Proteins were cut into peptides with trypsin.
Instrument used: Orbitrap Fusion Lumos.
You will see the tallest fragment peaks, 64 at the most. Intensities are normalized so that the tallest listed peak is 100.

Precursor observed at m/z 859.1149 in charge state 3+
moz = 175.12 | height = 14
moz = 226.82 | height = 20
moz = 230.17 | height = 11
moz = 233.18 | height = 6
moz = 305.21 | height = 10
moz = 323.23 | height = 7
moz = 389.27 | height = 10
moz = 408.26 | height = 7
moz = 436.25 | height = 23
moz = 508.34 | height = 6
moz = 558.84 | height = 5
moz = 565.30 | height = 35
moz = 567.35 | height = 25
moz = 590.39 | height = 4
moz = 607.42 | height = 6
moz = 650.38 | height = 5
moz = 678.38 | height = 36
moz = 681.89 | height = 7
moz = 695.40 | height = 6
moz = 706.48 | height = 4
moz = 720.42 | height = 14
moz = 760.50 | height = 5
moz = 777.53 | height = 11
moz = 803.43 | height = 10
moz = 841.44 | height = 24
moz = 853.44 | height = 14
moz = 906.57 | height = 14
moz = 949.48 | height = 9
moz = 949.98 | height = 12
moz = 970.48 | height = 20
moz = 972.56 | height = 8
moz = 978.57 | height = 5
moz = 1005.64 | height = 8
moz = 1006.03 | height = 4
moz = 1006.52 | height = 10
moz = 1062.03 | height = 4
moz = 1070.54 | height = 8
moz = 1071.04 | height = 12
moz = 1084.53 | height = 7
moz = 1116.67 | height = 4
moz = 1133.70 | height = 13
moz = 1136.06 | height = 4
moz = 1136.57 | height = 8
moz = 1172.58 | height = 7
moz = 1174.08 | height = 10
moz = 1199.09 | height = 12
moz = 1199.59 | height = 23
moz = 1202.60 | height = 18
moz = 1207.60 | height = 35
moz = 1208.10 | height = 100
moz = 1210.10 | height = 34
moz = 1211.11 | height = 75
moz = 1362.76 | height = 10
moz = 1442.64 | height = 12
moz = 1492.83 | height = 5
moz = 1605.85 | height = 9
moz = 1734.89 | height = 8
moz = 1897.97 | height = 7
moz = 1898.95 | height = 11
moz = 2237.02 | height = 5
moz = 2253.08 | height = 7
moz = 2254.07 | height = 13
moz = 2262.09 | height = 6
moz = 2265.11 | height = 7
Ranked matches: {"[+304.2071]-MEIYENENDQVEAVK[+304.2071]R": "99%"}
Mods: a TMTpro tag on the N-terminus and a TMTpro tag on K15; Calculated mass: 2574.3245 Da; Precursor error: -0.6 ppm; Intensity explained: 46%; Bond coverage: 14 of 15; Order taken from the database: N8-D9
Fragment ions: 175.12 -> y1 | 305.21 -> intact tag | 389.27 -> y4^2 | 408.26 -> a1 | 436.25 -> b1 | 558.84 -> y7-NH3^2 | 565.30 -> b2 | 567.35 -> y7^2 | 590.39 -> y2-NH3 | 607.42 -> y2 | 650.38 -> a3 | 678.38 -> b3 | 681.89 -> y9^2 | 706.48 -> y3 | 760.50 -> y4-NH3 | 777.53 -> y4 | 803.43 -> y11^2 | 841.44 -> b4 | 853.44 -> p-NH3^3 | 906.57 -> y5 | 949.48 -> y13^2 | 949.98 -> y13^2 13C | 970.48 -> b5 | 1005.64 -> y6 | 1006.03 -> y14^2 | 1062.03 -> y15-NH3^2 | 1070.54 -> y15^2 | 1071.04 -> y15^2 13C | 1084.53 -> b6 | 1116.67 -> y7-NH3 | 1133.70 -> y7 | 1362.76 -> y9 | 1442.64 -> b9 | 1605.85 -> y11 | 1734.89 -> y12